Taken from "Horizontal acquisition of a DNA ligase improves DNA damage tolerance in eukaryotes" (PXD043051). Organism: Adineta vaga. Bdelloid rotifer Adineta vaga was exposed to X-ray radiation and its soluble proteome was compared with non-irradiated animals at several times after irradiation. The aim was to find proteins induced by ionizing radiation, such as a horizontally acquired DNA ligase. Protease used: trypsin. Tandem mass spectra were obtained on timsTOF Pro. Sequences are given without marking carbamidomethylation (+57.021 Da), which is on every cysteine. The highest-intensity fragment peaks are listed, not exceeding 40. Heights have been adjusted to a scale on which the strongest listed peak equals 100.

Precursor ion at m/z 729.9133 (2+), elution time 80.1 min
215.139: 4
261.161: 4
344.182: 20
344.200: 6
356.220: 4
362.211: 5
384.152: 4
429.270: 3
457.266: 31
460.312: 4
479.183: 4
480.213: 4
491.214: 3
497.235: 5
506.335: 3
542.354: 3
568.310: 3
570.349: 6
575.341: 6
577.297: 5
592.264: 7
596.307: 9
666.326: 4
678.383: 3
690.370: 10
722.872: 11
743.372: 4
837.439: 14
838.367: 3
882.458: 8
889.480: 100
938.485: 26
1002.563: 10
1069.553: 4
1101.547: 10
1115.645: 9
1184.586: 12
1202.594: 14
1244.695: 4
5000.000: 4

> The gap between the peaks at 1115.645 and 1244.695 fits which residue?
Observed 129.050, residue mass 129.043, matched to glutamate (E).

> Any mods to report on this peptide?
No, none to report.

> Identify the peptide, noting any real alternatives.
#1 TLELIPNGDLVFK, probability 0.99

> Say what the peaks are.
  215.139 b2
  344.182 b3
  356.220 internal LEL
  384.152 internal PNGD
  429.270 a4
  457.266 b4
  497.235 internal PNGDL
  506.335 y4
  542.354 a5
  570.349 b5
  596.307 internal PNGDLV
  678.383 y6
  889.480 y8
  1002.563 y9
  1115.645 y10
  1244.695 y11